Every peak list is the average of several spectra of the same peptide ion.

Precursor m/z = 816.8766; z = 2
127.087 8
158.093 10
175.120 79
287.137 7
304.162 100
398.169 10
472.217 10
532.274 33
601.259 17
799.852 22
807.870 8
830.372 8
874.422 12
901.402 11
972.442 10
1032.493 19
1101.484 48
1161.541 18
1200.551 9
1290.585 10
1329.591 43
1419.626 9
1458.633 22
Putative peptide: [Carbamidomethyl]-REEESAAAAEVEER - 95%
PTMs: carbamidomethylation on the N-terminus; Share of listed intensity explained: 92%; Backbone bonds with an ion: 12 of 13; From protein: DNA-binding protein H-NS (hns, P0ACF8); Protein positions: 41-54; Taxon: Escherichia coli; Order not shown by the fragments: S5-A6
Marked peaks: y1-NH3 = 158.093 | y1 = 175.120 | y2-NH3 = 287.137 | y2 = 304.162 | b3 = 472.217 | y4 = 532.274 | b4 = 601.259 | prec-H2O++ = 807.870 | b7 = 830.372 | y8 = 874.422 | b8 = 901.402 | b9 = 972.442 | y10 = 1032.493 | b10 = 1101.484 | y11 = 1161.541 | b11 = 1200.551 | y12 = 1290.585 | b12 = 1329.591 | y13 = 1419.626 | b13 = 1458.633

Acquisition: The sample is from Escherichia coli. Fragmentation | HCD.